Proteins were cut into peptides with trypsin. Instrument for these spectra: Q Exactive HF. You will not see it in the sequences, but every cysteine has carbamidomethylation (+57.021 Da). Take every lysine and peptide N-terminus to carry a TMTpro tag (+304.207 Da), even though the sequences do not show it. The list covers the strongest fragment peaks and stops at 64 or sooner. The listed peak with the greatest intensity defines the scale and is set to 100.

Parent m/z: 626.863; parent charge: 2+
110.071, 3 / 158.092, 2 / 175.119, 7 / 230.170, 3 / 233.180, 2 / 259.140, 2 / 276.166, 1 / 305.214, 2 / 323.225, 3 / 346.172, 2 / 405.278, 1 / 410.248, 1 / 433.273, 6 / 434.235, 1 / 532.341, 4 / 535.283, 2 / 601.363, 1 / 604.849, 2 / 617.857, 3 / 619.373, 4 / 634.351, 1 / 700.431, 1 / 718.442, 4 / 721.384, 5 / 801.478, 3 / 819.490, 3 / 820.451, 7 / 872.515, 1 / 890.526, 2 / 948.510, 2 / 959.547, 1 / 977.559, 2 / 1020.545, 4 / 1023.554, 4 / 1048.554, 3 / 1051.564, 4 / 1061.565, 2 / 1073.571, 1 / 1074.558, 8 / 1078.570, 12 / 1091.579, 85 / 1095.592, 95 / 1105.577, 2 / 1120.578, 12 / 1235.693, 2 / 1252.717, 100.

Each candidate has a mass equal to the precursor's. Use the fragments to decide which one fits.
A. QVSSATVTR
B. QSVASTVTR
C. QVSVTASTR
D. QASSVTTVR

C
Matched b and y fragment ions: 9 for A, 7 for B, 14 for C and 3 for D.

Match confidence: 0.99
Assignments:
- 158.092: y1-NH3
- 175.119: y1
- 259.140: y2-NH3
- 276.166: y2
- 305.214: intact tag
- 346.172: y3-NH3
- 405.278: a1
- 433.273: b1
- 434.235: y4
- 532.341: b2
- 535.283: y5
- 601.363: b3-H2O
- 617.857: p-H2O 2+
- 619.373: b3
- 634.351: y6
- 700.431: b4-H2O
- 718.442: b4
- 721.384: y7
- 801.478: b5-H2O
- 819.490: b5
- 820.451: y8
- 872.515: b6-H2O
- 890.526: b6
- 959.547: b7-H2O
- 977.559: b7
- 1252.717: p